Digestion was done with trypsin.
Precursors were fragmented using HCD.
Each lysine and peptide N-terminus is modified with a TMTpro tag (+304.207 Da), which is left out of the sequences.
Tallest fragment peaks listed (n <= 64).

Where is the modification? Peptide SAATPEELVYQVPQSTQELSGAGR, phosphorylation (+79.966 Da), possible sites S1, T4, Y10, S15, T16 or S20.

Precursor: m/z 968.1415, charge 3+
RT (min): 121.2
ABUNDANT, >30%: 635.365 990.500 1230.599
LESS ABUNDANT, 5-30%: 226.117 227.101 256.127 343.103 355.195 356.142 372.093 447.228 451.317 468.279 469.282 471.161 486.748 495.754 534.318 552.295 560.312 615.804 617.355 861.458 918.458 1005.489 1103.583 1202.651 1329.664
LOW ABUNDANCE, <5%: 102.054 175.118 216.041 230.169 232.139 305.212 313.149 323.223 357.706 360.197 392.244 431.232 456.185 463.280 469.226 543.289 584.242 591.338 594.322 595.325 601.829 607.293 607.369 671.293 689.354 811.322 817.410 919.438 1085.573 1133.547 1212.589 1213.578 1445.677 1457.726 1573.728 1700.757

y12^2+ at 615.804, y10 at 1005.489 and y12 at 1230.599 can be matched with the modification on Y10, but not with it on S15. Modification at Y10 explains b4 at 635.365, b7 at 990.500 and b8 at 1103.583; modification at T4 does not. Y10 accounts for y12^2+ at 615.804, y10 at 1005.489 and y12 at 1230.599, which T16 cannot do. Position of the modification: Y10. Written out: SAATPEELVY(+79.97)QVPQSTQELSGAGR.

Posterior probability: 0.99
Fragment ions: 102.054: immonium E | 175.118: y1 | 216.041: immonium Y(ph) | 226.117: internal-PQ | 227.101: internal-PE | 232.139: y2 | 305.212: cleaved tag | 313.149: internal-PQS | 343.103: internal-VY(+79.97) | 356.142: internal-PEE | 360.197: y4 | 372.093: internal-Y(+79.97)Q | 392.244: b1 | 447.228: y5 | 456.185: internal-LVY(+79.97) | 463.280: b2 | 469.226: internal-PEEL | 471.161: internal-VY(+79.97)Q | 534.318: b3 | 543.289: y6-NH3 | 560.312: y6 | 584.242: internal-LVY(+79.97)Q | 607.293: y12-NH3^2+ | 607.369: a4 | 615.804: y12^2+ | 617.355: b4-H2O | 635.365: b4 | 671.293: internal-PQSTQE | 689.354: y7 | 811.322: internal-PEELVY(+79.97) | 817.410: y8 | 861.458: b6 | 918.458: y9 | 990.500: b7 | 1005.489: y10 | 1085.573: b8-H2O | 1103.583: b8 | 1133.547: y11 | 1202.651: b9 | 1212.589: y12-H2O | 1213.578: y12-NH3 | 1230.599: y12 | 1329.664: y13 | 1445.677: b10 | 1457.726: y14 | 1573.728: b11 | 1700.757: y15